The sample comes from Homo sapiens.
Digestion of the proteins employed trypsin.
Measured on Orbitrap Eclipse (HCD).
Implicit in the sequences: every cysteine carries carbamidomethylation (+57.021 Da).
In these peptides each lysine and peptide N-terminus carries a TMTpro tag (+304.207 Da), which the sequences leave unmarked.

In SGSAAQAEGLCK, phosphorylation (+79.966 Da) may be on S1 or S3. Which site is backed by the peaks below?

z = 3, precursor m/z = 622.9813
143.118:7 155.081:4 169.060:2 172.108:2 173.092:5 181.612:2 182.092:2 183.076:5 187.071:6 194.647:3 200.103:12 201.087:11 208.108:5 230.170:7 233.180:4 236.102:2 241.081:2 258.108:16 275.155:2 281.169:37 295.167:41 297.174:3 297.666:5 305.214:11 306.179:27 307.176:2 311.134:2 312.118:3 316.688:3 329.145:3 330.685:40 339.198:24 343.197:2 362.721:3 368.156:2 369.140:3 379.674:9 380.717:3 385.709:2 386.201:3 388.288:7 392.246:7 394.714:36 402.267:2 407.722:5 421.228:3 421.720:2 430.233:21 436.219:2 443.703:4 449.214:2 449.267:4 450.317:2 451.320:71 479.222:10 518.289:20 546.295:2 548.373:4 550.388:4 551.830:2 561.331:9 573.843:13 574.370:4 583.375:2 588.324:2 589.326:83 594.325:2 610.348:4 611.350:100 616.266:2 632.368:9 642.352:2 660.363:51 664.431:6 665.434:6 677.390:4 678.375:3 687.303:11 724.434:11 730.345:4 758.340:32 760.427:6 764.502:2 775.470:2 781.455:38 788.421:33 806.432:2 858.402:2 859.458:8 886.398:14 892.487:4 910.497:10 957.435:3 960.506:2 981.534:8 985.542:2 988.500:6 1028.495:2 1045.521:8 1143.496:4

The modification is on S3: SGS(ph)AAQAEGLCK. The signal assigned to b1 at 392.246 and b2 at 449.267 is compatible with S3 and not with S1.

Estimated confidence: 0.99
Fragment assignments:
int. EG-H2O	169.060
int. AQ-CO	172.108
int. AE-CO	173.092
int. AE-H2O	183.076
int. EG	187.071
int. AQ	200.103
int. AE	201.087
int. AEG	258.108
y2-NH3²⁺	297.666
cleaved tag	305.214
y2²⁺	306.179
int. QAE-H2O	311.134
int. QAE	329.145
y3²⁺	362.721
b1	392.246
b2	449.267
y1	451.320
b3-H3PO4	518.289
y7-H2O²⁺	546.295
b4-H3PO4	589.326
y2-NH3	594.325
y2	611.350
b3	616.266
b5-H3PO4	660.363
b4	687.303
y3	724.434
a5	730.345
b5	758.340
y4	781.455
b6-H3PO4	788.421
a6	858.402
b7-H3PO4	859.458
b6	886.398
y5-H2O	892.487
y5	910.497
b7	957.435
y6	981.534
b8-H3PO4	988.500
b9-H3PO4	1045.521
b9	1143.496